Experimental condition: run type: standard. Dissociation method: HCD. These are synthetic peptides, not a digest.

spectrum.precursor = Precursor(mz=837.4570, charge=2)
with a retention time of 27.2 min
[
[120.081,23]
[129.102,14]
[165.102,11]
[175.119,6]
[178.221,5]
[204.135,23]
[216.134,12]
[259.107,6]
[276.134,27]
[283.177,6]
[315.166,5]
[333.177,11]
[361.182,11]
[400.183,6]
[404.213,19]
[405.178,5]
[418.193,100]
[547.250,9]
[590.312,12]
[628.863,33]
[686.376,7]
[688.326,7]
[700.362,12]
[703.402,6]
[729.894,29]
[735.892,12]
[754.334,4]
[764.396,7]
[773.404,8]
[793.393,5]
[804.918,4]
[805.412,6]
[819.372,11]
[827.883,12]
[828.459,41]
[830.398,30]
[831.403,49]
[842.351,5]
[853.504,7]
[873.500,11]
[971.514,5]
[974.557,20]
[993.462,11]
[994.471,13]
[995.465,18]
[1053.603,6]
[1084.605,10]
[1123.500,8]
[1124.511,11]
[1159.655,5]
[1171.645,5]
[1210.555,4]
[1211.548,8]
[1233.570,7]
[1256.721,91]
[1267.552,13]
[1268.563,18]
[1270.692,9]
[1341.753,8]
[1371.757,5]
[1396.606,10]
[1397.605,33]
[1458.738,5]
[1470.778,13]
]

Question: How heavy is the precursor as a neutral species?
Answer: That works out to 1672.899 Da: (m/z − 1.00728) × 2.

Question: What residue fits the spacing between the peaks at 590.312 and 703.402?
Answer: The peaks are 113.090 apart, matching leucine or isoleucine (L/I) with residue mass 113.084.

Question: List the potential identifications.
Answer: SKSDPGKTGLLSVAEGK, very strong

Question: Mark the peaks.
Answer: 204.135 (y2), 333.177 (y3), 404.213 (y4), 590.312 (y6), 703.402 (y7), 873.500 (y9), 974.557 (y10), 1159.655 (y12), 1256.721 (y13), 628.863 (y13²⁺), 1371.757 (y14), 686.376 (y14²⁺), 729.894 (y15²⁺), 216.134 (b2), 418.193 (b4), 700.362 (b7), 971.514 (b10), 1084.605 (b11), 1171.645 (b12), 1270.692 (b13), 1341.753 (b14), 1470.778 (b15), 735.892 (b15²⁺), 764.396 (b16²⁺), 129.102 (y1-H2O), 315.166 (y3-H2O), 400.183 (b4-H2O), 828.459 (parent-H2O²⁺), 283.177 (internal-PGK)

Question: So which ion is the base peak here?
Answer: The annotation at m/z 418.193 is b4, which stands for the first 4 residues (SKSD), charge 1+.

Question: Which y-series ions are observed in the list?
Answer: y2, y3, y4, y6, y7, y9, y10, y12, y13, y14 and y15.

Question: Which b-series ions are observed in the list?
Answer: b2, b4, b7, b10, b11, b12, b13, b14, b15 and b16.

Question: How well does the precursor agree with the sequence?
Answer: From the calculated m/z, 837.4571, an error of -0.1 ppm follows.